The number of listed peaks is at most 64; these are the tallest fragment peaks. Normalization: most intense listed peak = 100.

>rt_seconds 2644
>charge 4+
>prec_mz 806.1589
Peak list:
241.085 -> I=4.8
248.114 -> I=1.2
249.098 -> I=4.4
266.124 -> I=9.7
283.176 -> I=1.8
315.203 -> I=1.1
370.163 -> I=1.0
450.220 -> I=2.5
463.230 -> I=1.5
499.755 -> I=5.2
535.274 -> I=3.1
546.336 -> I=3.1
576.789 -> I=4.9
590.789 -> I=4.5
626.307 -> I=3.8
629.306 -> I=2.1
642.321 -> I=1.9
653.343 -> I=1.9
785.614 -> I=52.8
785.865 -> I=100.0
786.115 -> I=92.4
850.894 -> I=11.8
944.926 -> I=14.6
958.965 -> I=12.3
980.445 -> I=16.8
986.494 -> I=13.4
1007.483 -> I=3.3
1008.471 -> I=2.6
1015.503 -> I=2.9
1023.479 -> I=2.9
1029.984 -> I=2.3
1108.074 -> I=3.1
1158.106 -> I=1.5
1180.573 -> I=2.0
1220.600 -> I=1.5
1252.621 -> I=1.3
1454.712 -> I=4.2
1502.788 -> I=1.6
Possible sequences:
* HQPESESLVGKIPDHLPHQSASHSVTTFR: uncertain
Matched peaks: y11 = 1220.600, y13 = 1454.712, y17(2+) = 958.965, y18(2+) = 1015.503, y20(2+) = 1108.074, b2 = 266.124, b9 = 1007.483, b12(2+) = 653.343, b2-18 = 248.114, b2-17 = 249.098

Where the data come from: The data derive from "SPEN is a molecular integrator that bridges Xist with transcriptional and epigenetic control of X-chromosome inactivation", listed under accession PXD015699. Taxon: Mus musculus. Experimental condition: material: nuclear extract; extract: GFP-trap immunoprecipitate. The proteins underwent trypsin digestion. Spectra from Q Exactive HF-X, fragmentation method HCD.